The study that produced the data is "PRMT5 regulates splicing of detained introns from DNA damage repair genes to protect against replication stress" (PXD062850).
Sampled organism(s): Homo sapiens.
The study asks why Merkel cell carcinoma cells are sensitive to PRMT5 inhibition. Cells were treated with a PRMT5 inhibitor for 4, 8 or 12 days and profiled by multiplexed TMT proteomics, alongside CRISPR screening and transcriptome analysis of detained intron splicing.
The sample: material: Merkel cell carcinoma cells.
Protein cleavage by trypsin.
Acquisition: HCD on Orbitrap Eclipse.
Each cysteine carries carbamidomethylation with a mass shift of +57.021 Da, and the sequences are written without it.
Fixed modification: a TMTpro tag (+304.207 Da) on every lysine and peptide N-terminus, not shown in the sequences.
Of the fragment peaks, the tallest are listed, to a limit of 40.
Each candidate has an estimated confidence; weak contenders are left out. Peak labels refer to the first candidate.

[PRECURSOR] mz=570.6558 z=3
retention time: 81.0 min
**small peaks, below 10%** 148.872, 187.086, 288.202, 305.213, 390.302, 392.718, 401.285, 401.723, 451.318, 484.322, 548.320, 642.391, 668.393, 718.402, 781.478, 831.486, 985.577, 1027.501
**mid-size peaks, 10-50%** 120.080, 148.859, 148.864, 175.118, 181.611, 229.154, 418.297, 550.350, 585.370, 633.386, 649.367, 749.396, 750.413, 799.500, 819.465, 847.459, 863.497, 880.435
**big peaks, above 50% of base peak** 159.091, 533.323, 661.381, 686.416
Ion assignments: 175.118 y1, 288.202 y2, 401.285 y3, 548.320 y4, 649.367 y5, 750.413 y6, 863.497 y7, 418.297 b1, 533.323 b2, 661.381 b3, 847.459 b4, 484.322 y4-CH4SO, 585.370 y5-CH4SO, 686.416 y6-CH4SO, 799.500 y7-CH4SO, 985.577 y8-CH4SO, 390.302 a1, 633.386 a3, 819.465 a4, 159.091 Imm-W, 305.213 cleaved tag
Best match: LDQWLTTM[Oxidation]LLR (99%)
PTMs: oxidation on M8
Formula: C71[13C]7H129N17[15N]2O21S
Monoisotopic mass: 1708.9507 Da
Bonds covered: 10 of 10
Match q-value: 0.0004